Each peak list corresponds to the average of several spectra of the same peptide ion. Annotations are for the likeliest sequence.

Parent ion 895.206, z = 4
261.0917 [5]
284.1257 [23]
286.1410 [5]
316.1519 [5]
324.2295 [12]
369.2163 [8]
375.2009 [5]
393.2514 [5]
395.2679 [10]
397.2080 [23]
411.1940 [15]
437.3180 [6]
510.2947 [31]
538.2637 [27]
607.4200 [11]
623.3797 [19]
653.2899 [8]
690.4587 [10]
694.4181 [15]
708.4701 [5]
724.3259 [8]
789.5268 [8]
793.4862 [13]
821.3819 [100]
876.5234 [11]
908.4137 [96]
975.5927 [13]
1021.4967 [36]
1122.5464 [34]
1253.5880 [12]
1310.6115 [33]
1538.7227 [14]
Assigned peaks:
- y3 +AER, 375.20
- y4 +Y, 538.26
- y5 +D, 653.29
- y6 +A, 724.33
- y7 +P, 821.38
- y7++, 411.19
- y8 +S, 908.41
- y9 +L, 1021.50
- y10 +T, 1122.55
- y11 +M, 1253.59
- y12 +G, 1310.61
- y14 +DL, 1538.72
- b3 +DAP, 284.13
- b4 +L, 397.21
- b5 +L, 510.29
- b6 +I, 623.38
- b7 +A, 694.42
- b8 +V, 793.49
- b9-H2O, 876.52
- b10-H2O, 975.59
- a4, 369.22
- int. ME, 261.09
- int. DLG, 286.14
- int. SDL, 316.15
- int. PLL, 324.23
- int. APLL, 395.27
- int. PLLI, 437.32
- int. PLLIAV, 607.42
Proposed peptide: DAPLLIAVTVLTSMEASDLVDLGMTLSPADYAER
Probability: 0.99
Modifications: none
Calculated monoisotopic mass: 3576.7943 Da
Matched intensity: 95%
Protein match: Orotidine 5'-phosphate decarboxylase (pyrF, P08244)
Protein positions: 120-153

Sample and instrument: The biological source of the sample is Escherichia coli. Fragmentation was done with HCD.